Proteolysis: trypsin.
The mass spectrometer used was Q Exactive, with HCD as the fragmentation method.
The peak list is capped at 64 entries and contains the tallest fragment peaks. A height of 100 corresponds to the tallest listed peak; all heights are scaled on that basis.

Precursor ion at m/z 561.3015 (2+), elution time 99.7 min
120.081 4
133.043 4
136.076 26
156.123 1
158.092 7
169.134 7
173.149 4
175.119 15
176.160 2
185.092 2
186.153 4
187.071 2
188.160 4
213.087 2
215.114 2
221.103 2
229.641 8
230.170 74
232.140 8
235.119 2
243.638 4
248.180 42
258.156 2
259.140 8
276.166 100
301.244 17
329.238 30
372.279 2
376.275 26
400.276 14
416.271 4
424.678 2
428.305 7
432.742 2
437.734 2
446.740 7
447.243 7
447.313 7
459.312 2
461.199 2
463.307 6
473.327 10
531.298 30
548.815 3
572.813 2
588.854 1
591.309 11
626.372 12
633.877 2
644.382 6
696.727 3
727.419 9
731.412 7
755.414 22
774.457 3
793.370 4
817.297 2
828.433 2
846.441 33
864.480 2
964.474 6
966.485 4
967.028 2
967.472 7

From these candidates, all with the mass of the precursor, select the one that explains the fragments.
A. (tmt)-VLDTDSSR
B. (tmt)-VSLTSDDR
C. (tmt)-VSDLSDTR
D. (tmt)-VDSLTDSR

C, which is (tmt)-VSDLSDTR. Matches among the b and y ions: 3 for A, 4 for B, 10 for C and 6 for D.

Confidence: 0.99
Ions assigned: 276.166 y2; 230.170 tag ion; 846.441 b6; 531.298 b3; 329.238 b1; 301.244 a1; 175.119 y1; 626.372 b4-H2O; 591.309 y5; 259.140 y2-NH3; 158.092 y1-NH3; 731.412 b5; 644.382 b4; 793.370 y7; 416.271 b2; 828.433 b6-H2O; 461.199 y4-NH3; 258.156 y2-H2O